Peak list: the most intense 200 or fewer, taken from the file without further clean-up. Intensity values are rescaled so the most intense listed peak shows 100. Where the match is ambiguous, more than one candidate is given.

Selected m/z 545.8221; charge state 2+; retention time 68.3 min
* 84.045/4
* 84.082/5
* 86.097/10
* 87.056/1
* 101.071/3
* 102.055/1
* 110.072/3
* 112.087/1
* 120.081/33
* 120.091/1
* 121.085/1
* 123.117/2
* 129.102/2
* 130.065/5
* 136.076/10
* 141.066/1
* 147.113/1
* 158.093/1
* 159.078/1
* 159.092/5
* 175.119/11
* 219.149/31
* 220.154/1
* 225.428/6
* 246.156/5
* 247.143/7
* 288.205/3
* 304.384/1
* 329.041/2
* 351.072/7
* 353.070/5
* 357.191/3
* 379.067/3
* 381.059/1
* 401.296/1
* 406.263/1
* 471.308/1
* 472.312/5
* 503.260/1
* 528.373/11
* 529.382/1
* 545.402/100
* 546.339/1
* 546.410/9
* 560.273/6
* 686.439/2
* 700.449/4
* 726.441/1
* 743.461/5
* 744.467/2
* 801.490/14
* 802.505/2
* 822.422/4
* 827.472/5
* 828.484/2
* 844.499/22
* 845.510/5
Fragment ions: 175.119 is y1, 288.205 is y2, 401.296 is y3, 686.439 is y5, 743.461 is y6, 844.499 is y7, 247.143 is b2, 158.093 is y1-NH3, 726.441 is y6-NH3, 827.472 is y7-NH3, 219.149 is a2, 141.066 is int. TG-H2O, 159.078 is int. TG, 86.097 is imm L/I, 87.056 is imm N, 112.087 is imm R-NH3, 120.081 is imm F, 121.085 is imm F iso1, 220.154 is a2 iso1, 744.467 is y6 iso1
Top candidate: FVTGNK(+43.01)ILR, 0.90
Calculated monoisotopic mass: 1089.6295 Da
Error: +0.2 ppm
Intensity explained: 37%
Backbone bonds with an ion: 6 of 8
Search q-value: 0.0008
Species: Homo sapiens
Neutral mass: 1089.630 Da
Order not fixed by the main ion series: F1-V2, N5-K6

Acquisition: Taxon: Homo sapiens. Sample details: strain: SH-SY5Y; material: cells; genotype: stably expressing Tau minigene; treatment: Tau minigene pre-mRNA probe pull-down; extract: RNA antisense purification after UV crosslinking. Digested with trypsin. The instrument in this experiment was Q Exactive HF; ions were fragmented by HCD.